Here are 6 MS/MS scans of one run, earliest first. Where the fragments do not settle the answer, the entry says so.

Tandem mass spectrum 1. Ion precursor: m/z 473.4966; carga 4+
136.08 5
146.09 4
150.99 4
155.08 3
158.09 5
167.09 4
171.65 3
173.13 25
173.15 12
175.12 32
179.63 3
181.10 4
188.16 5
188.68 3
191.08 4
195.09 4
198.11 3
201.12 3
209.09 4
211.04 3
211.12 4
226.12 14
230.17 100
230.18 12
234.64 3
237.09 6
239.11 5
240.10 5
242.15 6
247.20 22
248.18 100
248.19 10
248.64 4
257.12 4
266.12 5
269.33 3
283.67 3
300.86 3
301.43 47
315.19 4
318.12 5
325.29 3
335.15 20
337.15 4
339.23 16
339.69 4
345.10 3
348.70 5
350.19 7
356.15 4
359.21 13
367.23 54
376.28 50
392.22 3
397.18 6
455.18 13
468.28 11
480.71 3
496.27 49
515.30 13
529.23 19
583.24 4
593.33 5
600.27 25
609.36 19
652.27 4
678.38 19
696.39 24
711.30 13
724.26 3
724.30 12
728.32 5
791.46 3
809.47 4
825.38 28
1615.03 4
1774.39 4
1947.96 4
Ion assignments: 175.12 y1 | 335.15 y2 | 529.23 y4 | 600.27 y5 | 728.32 y6 | 825.38 y7 | 367.23 b1 | 496.27 b2 | 248.64 b2++ | 609.36 b3 | 696.39 b4 | 348.70 b4++ | 809.47 b5 | 158.09 y1-NH3 | 318.12 y2-NH3 | 455.18 y3-NH3 | 583.24 y5-NH3 | 711.30 y6-NH3 | 356.15 y6-NH3++ | 678.38 b4-H2O | 339.69 b4-H2O++ | 791.46 b5-H2O | 339.23 a1 | 468.28 a2 | 257.12 internal QAG | 266.12 internal AGH | 230.17 tag ion
Possible peptides:
1. (tmt)-HELSLQQPQAGHC(cam)R isolated at M+1 - 98%

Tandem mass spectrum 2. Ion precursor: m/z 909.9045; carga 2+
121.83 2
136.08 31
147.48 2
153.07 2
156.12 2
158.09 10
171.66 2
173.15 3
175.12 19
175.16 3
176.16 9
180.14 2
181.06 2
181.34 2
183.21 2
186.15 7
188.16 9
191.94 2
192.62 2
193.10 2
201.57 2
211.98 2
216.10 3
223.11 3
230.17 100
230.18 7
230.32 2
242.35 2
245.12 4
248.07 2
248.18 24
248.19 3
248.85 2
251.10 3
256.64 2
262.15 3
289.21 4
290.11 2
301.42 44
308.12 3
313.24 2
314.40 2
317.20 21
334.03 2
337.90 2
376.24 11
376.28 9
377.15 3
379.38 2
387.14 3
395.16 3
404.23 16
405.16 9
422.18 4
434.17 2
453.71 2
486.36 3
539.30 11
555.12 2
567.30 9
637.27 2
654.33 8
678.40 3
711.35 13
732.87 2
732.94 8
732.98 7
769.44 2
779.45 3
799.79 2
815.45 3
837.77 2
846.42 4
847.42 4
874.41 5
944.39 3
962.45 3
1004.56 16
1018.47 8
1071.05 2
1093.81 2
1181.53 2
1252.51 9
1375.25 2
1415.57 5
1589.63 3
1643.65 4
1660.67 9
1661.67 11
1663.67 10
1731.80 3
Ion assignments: 175.12 y1 | 262.15 y2 | 422.18 y3 | 637.27 y5 | 944.39 y8 | 317.20 b1 | 404.23 b2 | 567.30 b3 | 654.33 b4 | 711.35 b5 | 874.41 b6 | 1018.47 b8 | 1181.53 b9 | 158.09 y1-NH3 | 245.12 y2-NH3 | 405.16 y3-NH3 | 289.21 a1 | 376.24 a2 | 539.30 a3 | 846.42 a6 | 290.11 internal YSG-H2O | 308.12 internal YSG | 395.16 internal SYSG | 136.08 imm(Y) | 230.17 tag ion | 847.42 a6 isotope
Possible peptides:
1. (tmt)-SSYSGYSGYSQC(cam)SR isolated at M+1 - 99%

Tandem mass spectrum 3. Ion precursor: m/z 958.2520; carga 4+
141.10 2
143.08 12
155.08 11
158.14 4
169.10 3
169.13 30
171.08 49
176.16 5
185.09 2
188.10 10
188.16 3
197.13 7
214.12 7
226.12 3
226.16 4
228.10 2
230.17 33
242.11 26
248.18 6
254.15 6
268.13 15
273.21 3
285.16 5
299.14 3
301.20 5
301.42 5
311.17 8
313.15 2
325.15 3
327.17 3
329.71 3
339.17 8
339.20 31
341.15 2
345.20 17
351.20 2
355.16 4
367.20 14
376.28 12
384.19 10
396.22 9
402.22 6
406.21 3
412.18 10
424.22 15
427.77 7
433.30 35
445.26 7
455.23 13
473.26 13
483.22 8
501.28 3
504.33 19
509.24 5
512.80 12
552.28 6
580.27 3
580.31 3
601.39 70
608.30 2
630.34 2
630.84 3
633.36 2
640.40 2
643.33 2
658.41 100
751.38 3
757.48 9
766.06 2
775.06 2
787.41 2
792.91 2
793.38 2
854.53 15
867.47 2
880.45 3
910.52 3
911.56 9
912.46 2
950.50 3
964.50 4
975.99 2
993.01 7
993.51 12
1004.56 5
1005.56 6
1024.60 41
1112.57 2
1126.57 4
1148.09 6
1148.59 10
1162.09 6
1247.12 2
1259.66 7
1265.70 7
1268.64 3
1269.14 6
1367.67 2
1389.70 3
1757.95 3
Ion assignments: 376.28 y1 | 504.33 y2 | 658.41 y4 | 329.71 y4++ | 1389.70 y25++ | 964.50 y26+++ | 345.20 b1 | 402.22 b2 | 640.40 y4-H2O | 230.17 tag ion
Possible peptides:
1. (tmt)-DGVQGPVGLP(ox)GPAGPAGSPGEDGDK(tmt)GEIGEPGQK(tmt) - 20%
2. (tmt)-DGVQGPVGLPGPAGPAGSP(ox)GEDGDK(tmt)GEIGEPGQK(tmt) - 10%

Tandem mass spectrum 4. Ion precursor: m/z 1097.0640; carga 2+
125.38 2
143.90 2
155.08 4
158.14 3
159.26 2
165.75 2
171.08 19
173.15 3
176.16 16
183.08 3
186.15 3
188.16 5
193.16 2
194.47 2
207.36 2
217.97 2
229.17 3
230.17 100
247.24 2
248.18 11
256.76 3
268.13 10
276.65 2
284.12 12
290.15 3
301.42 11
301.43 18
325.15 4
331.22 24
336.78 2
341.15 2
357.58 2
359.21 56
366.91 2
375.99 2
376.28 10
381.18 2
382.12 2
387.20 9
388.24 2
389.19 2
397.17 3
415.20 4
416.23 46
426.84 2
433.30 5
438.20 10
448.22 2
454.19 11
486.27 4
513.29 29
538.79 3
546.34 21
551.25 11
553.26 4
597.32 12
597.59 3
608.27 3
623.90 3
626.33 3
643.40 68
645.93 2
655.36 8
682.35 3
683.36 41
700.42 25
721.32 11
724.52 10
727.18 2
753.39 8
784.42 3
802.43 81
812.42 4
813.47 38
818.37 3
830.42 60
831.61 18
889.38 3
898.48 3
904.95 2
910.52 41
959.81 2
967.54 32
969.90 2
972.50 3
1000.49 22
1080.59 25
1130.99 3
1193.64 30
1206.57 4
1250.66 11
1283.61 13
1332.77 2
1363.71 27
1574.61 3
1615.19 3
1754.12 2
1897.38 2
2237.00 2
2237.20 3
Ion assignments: 376.28 y1 | 433.30 y2 | 546.34 y3 | 643.40 y4 | 700.42 y5 | 813.47 y6 | 910.52 y7 | 967.54 y8 | 1080.59 y9 | 1193.64 y10 | 597.32 y10++ | 1250.66 y11 | 1363.71 y12 | 682.35 y12++ | 359.21 b1 | 416.23 b2 | 513.29 b3 | 626.33 b4 | 683.36 b5 | 830.42 b6 | 1000.49 b8 | 1283.61 b11 | 812.42 b6-H2O | 331.22 a1 | 388.24 a2 | 655.36 a5 | 802.43 a6 | 972.50 a8 | 155.08 internal GP | 171.08 internal P(ox)G | 268.13 internal GPP(ox) | 284.12 internal P(ox)GP(ox) | 325.15 internal GPP(ox)G | 341.15 internal GP(ox)P(ox)G | 381.18 internal P(ox)P(ox)GP | 397.17 internal P(ox)GP(ox)P(ox) | 415.20 internal PP(ox)GF | 438.20 internal P(ox)GPP(ox)G | 454.19 internal P(ox)GP(ox)P(ox)G | 551.25 internal P(ox)GP(ox)P(ox)GP | 230.17 tag ion
Possible peptides:
1. (tmt)-EGPP(ox)GFP(ox)GP(ox)P(ox)GPP(ox)GPP(ox)GK(tmt) - 75%

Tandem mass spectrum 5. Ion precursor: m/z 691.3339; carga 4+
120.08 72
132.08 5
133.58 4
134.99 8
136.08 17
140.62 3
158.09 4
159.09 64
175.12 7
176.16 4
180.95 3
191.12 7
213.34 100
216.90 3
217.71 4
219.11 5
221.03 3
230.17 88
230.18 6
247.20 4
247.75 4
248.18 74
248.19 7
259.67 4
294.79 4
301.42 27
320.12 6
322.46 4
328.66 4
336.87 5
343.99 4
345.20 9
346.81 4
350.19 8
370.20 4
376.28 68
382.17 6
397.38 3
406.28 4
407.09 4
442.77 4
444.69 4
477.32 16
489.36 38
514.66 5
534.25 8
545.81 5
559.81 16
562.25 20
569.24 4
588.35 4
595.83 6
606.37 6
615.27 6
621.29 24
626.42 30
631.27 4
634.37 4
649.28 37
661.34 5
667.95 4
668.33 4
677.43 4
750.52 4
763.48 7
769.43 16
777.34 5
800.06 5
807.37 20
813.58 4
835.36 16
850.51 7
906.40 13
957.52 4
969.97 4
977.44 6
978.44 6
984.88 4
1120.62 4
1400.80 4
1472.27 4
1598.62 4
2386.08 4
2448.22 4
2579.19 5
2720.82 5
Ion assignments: 376.28 y1 | 489.36 y2 | 626.42 y3 | 763.48 y4 | 850.51 y5 | 345.20 b1 | 562.25 b3 | 649.28 b4 | 835.36 b5 | 906.40 b6 | 977.44 b7 | 631.27 b4-H2O | 534.25 a3 | 621.29 a4 | 807.37 a5 | 320.12 internal FGD | 120.08 imm(F) | 159.09 imm(W) | 230.17 tag ion | 978.44 b7 isotope
Possible peptides:
1. (tmt)-DGC(cam)SWAAFGDQQETESHHLK(tmt) isolated at M+1 - 95%

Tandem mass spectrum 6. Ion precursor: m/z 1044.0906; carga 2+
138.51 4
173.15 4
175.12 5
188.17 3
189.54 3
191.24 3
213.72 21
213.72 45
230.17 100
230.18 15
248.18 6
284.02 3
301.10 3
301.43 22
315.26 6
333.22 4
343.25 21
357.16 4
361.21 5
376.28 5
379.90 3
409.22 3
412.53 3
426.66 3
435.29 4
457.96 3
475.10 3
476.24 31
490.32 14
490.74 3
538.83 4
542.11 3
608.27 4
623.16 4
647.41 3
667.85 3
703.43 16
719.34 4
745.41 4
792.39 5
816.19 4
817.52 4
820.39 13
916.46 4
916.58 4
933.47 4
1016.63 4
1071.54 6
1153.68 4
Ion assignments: 376.28 y1 | 490.32 y2 | 703.43 y5 | 1016.63 y8 | 1153.68 y9 | 361.21 b1 | 476.24 b2 | 719.34 b4 | 820.39 b5 | 933.47 b6 | 333.22 a1 | 792.39 a5 | 409.22 internal GTLH | 230.17 tag ion
Possible peptides:
1. (tmt)-MDWGTLHTVIGGVNK(tmt) isolated at M+1 - 90%

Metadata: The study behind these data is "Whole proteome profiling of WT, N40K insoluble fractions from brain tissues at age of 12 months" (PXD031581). The origin of the sample is Mus musculus. Recorded for this sample: run type: fraction series; material: hippocampus; time: 12 months of age; extract: RIPA-insoluble fraction (8 M urea, 2% SDS); tmt mix: wild type and N40K transgenic; fraction: 35. The peptides result from digestion with trypsin. Instrument used: Q Exactive HF. Fragmentation used: HCD.